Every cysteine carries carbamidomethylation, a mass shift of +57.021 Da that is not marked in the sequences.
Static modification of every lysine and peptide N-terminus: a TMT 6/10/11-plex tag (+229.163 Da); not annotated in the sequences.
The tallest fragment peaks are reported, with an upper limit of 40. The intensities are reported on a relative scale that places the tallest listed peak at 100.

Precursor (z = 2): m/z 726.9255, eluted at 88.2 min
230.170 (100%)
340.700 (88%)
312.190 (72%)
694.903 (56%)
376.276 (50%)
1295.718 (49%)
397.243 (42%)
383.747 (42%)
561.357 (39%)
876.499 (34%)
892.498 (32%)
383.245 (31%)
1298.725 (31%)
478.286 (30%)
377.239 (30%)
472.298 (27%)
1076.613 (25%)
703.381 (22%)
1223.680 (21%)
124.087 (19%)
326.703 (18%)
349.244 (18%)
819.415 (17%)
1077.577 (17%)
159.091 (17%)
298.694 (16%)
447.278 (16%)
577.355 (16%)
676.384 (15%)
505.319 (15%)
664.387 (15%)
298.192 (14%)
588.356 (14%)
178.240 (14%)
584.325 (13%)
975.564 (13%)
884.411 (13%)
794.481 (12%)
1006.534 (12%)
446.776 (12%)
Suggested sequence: FTVLDSQGK [80%]; alternatively FTVLSDQGK [15%]
These differ by one swap of neighbours.
Observed mass: 1451.836 Da
Assignments, assuming the first:
  230.170 whole tag
  349.244 a1+
  376.276 y1+
  377.239 b1+
  478.286 b2+
  561.357 y3+
  577.355 b3+
  876.499 y6+
  892.498 b6+
  975.564 y7+
  1076.613 y8+
  1077.577 b8+

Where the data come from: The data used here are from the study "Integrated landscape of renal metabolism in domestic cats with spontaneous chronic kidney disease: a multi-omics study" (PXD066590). Species of origin: Felis catus. The sample: material: kidney medulla. Cleaved with trypsin. Measurements were performed with Orbitrap Fusion Lumos as the instrument.